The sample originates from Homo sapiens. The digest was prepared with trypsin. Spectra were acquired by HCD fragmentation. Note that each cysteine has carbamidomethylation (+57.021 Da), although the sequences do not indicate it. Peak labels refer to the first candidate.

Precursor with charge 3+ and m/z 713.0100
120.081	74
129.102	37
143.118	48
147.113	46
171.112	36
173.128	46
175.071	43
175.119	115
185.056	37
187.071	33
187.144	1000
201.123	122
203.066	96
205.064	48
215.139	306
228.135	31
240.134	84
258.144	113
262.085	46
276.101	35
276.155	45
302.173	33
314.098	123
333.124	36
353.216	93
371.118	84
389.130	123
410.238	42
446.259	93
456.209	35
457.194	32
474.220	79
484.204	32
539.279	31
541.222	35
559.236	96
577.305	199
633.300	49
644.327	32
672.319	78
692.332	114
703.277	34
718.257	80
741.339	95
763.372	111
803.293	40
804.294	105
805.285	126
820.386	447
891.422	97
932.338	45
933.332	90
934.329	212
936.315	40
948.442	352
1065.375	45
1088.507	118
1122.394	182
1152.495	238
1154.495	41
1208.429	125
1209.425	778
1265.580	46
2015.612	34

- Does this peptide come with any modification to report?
  Yes, oxidation on M12.

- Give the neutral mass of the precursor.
  Mass (neutral) 2136.008 Da, computed as (m/z − 1.00728) × 3.

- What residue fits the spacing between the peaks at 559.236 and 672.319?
  A residue mass of 113.084, that of leucine or isoleucine (L/I), matches the observed gap of 113.083.

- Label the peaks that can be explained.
  820.39,y8
948.44,y10
1152.50,y12
577.31,y5
314.10,b3-H2O
389.13,b4
1088.51,y12-CH4SO
692.33,y6
258.14,y2-H2O
763.37,y7
891.42,y9
203.07,b2
559.24,b6
741.34,b8-H2O
446.26,y4
371.12,b4-H2O
672.32,b7
633.30,y13^2
147.11,y1
1265.58,y13
262.09,internal GM(ox)G
276.16,y2
175.07,a2
185.06,b2-H2O
129.10,y1-H2O
333.12,internal GM(ox)GA
276.10,internal M(ox)GA
541.22,b6-H2O
484.20,b5-H2O
644.33,a7
228.14,internal GLG

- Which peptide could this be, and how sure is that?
  DSEGLGISIIGM(ox)GAGADMGLEK (prob. 99%)

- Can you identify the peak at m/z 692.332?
  m/z 692.332 is assigned as y6, that is, the last 6 residues (DMGLEK), charge 1+.